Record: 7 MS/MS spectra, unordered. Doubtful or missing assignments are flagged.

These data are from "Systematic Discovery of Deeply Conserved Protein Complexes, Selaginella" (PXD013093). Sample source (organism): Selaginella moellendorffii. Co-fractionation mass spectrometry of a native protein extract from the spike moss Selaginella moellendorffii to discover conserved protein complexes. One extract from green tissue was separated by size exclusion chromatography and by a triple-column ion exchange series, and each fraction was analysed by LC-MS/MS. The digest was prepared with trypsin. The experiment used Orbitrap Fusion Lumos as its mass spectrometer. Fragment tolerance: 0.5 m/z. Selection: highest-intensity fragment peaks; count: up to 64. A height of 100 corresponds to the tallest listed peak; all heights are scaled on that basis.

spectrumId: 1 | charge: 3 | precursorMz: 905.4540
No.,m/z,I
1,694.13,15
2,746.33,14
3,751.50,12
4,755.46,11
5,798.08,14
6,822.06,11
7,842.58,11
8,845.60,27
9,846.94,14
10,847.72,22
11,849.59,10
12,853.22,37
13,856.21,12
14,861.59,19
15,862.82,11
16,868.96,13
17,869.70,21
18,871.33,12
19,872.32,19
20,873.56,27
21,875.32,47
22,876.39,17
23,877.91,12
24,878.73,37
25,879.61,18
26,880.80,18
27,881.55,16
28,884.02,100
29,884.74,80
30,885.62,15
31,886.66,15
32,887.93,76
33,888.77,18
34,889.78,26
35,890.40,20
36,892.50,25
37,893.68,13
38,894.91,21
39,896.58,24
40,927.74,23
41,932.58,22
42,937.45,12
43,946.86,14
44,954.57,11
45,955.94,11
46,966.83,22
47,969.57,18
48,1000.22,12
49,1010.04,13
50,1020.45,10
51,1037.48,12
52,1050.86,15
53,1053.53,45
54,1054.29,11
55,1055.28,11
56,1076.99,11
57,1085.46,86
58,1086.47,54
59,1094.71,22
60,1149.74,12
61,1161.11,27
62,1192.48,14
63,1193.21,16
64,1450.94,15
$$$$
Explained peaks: nothing assigned
Putative peptide: not identified
Measured neutral mass: 2713.340 Da

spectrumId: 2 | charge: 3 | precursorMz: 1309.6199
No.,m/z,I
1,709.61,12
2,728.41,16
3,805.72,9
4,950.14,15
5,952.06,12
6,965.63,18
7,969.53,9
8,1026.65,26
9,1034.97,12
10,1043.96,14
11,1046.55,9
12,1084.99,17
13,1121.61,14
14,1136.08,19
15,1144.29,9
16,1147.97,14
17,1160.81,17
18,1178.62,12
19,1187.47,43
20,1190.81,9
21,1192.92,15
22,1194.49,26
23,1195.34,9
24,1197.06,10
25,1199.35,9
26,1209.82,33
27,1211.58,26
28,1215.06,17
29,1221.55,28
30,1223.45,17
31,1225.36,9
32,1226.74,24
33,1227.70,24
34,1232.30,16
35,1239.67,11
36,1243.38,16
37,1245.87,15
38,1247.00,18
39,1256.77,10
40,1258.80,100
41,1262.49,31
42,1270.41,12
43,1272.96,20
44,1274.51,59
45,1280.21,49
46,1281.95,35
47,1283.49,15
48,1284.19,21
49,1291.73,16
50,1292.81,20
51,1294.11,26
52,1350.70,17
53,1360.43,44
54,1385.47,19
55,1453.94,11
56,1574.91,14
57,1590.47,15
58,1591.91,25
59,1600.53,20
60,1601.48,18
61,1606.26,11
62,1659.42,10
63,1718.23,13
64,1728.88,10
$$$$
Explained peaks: nothing assigned
Putative peptide: unassigned
Measured neutral mass: 3925.838 Da

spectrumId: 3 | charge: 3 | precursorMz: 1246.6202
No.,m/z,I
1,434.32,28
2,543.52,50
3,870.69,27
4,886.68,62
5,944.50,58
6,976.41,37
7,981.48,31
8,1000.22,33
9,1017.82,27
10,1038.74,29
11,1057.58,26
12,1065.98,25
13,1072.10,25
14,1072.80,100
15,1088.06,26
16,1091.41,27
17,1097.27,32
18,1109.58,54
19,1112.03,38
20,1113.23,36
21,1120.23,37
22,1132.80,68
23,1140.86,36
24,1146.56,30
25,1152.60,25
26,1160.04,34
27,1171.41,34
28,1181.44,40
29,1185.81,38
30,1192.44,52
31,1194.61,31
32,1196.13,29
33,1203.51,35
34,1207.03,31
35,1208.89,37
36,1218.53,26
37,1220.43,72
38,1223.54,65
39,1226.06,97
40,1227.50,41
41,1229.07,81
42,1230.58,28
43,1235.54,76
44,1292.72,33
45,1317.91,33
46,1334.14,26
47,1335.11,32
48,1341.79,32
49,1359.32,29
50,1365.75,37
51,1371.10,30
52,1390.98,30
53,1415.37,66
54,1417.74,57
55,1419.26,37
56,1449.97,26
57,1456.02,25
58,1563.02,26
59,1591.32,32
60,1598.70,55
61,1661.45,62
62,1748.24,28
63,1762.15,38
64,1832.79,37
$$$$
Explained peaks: 1072.80 = y10+, 1132.80 = b10+, 886.68 = y8+, 1598.70 = b29++, 543.52 = y5+, 1762.15 = b16+, 1017.82 = b9+, 870.69 = b8-H2O+, 1218.53 = y22++, 1449.97 = b13+, 1334.14 = b24++, 1563.02 = y14+
Putative peptide: GELFTQLVEDLGM(+15.99)QLAASQQVEYVSVDDIPAEVK (very likely, 90%)
Elemental formula: C164H261N39O58S | Backbone bonds with an ion: 9 of 33 | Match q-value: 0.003 | Measured neutral mass: 3736.839 Da

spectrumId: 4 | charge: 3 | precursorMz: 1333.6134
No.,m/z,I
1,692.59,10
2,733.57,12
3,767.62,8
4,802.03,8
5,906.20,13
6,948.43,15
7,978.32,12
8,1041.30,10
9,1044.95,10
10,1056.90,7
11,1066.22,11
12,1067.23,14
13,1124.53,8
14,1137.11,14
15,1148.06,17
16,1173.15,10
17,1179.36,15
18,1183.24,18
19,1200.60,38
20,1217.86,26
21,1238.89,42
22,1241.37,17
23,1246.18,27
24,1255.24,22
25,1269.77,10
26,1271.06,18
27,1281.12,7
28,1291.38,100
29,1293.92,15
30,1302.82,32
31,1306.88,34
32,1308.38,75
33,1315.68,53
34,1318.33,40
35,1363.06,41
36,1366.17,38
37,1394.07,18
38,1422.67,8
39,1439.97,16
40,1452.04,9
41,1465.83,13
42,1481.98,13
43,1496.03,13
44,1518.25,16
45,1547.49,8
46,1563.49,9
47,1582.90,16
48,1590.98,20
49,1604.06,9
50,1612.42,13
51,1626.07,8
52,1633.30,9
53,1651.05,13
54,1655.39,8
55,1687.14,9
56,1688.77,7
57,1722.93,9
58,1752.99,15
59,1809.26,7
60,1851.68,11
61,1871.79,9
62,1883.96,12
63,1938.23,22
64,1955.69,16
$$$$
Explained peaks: nothing assigned
Putative peptide: unknown
Measured neutral mass: 3997.818 Da

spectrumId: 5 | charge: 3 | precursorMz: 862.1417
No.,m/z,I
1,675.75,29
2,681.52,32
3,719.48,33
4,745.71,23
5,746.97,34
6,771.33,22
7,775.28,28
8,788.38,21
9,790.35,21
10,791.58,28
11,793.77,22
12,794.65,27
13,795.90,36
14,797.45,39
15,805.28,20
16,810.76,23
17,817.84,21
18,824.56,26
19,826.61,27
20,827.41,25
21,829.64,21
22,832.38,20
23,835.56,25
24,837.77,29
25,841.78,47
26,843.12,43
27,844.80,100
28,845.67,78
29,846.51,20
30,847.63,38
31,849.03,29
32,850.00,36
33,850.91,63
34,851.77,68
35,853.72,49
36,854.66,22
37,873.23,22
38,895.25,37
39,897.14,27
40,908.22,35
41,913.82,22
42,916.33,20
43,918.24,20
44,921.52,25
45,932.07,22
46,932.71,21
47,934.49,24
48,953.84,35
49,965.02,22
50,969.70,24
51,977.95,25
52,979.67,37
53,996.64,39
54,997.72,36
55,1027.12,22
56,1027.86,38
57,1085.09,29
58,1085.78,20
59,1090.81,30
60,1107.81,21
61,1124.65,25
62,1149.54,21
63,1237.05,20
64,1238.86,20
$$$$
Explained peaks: nothing assigned
Putative peptide: no confident match
Measured neutral mass: 2583.403 Da

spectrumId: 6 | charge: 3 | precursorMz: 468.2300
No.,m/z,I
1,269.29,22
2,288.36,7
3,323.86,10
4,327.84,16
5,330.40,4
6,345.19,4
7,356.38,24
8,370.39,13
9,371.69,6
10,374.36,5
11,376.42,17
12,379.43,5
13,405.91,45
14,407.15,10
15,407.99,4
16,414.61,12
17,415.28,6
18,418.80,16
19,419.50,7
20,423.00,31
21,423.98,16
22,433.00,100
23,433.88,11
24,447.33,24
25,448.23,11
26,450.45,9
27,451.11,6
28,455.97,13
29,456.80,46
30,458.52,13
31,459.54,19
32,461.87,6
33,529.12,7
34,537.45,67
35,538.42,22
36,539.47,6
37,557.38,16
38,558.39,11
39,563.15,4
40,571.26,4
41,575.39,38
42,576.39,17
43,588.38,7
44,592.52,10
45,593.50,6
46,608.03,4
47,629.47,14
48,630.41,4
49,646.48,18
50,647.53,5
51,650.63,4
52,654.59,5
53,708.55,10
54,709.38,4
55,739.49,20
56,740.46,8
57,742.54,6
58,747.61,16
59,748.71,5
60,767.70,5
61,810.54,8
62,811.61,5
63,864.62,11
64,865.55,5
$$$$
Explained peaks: nothing assigned
Putative peptide: unidentified
Measured neutral mass: 1401.668 Da

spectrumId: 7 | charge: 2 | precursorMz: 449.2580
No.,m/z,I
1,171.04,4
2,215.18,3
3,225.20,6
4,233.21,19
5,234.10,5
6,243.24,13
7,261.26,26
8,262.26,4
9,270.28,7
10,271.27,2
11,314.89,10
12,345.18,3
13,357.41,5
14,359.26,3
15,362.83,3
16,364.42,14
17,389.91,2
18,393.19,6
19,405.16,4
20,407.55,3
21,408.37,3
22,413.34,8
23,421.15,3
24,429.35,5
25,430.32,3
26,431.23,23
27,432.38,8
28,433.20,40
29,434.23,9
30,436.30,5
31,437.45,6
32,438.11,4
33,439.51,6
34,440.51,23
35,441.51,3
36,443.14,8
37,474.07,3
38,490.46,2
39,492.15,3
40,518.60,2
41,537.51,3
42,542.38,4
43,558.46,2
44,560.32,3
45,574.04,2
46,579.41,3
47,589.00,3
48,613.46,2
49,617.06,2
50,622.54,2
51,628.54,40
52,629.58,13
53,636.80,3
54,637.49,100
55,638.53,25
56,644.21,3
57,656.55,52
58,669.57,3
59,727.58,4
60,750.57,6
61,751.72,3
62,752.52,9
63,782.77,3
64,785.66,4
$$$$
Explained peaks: 637.49 = y5+, 261.26 = b2+, 440.51 = parent-H2O++, 233.21 = a2+, 243.24 = b2-H2O+ or y2-NH3+, 750.57 = y6+, 408.37 = b3+, 537.51 = b4+, 751.72 = y6+ M+1, 490.46 = y4+
Putative peptide: FLFETLK (likely, 75%) or none of these (long shot, 25%)
Measured neutral mass: 896.501 Da